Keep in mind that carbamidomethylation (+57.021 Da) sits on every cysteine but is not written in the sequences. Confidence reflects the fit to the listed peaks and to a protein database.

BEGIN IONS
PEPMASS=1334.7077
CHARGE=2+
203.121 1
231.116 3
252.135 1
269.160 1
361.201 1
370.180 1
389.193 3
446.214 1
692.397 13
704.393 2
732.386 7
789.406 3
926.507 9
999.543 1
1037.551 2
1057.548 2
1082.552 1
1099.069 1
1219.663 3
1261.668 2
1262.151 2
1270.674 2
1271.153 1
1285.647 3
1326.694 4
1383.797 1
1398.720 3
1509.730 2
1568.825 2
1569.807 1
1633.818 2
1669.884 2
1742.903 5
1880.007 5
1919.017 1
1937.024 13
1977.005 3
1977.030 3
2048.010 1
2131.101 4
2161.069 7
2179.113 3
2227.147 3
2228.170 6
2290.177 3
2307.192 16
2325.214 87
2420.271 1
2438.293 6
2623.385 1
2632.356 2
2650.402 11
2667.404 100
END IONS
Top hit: VMLPPGHGPITGLINNMPHPFSTLK (0.99)
Modifications: none; Formula: C122H194N32O31S2; Monoisotopic mass: 2667.4029 Da; Error: -0.8 ppm; Cleavages seen: 15 of 24; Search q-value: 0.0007; Taxon: Nematostella vectensis; Precursor neutral mass: 2667.401 Da; Residues the ladder does not order: V1-M2, G6-H7, P9-I10, G12-L13, P18-H19, F21-L24
Assigned peaks: 203.121 [a2] | 231.116 [b2] | 252.135 [int(PPG)] | 389.193 [int(PPGH)] | 446.214 [int(PPGHG)] | 692.397 [y6] | 704.393 [a7] | 732.386 [b7] | 789.406 [b8] | 926.507 [y8] | 999.543 [b10] | 1037.551 [b20++] | 1057.548 [y9] | 1219.663 [y23++] | 1261.668 [b24++] | 1285.647 [y11] | 1383.797 [b14] | 1398.720 [y12] | 1568.825 [y14] | 1669.884 [y15] | 1742.903 [b17] | 1880.007 [y17] | 1919.017 [y18-H2O] | 1937.024 [y18] | 1977.030 [b19] | 2131.101 [y20] | 2228.170 [y21] | 2290.177 [b22-H2O] | 2307.192 [y22-H2O] | 2325.214 [y22] | 2420.271 [y23-H2O] | 2438.293 [y23]

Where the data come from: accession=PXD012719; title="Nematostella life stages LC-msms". Sampled organism(s): Nematostella vectensis. Proteins were digested with trypsin. Note that the instrument was Q Exactive. These are deconvoluted peaks, so an ion of higher charge, the precursor included, can appear at its 1+ m/z.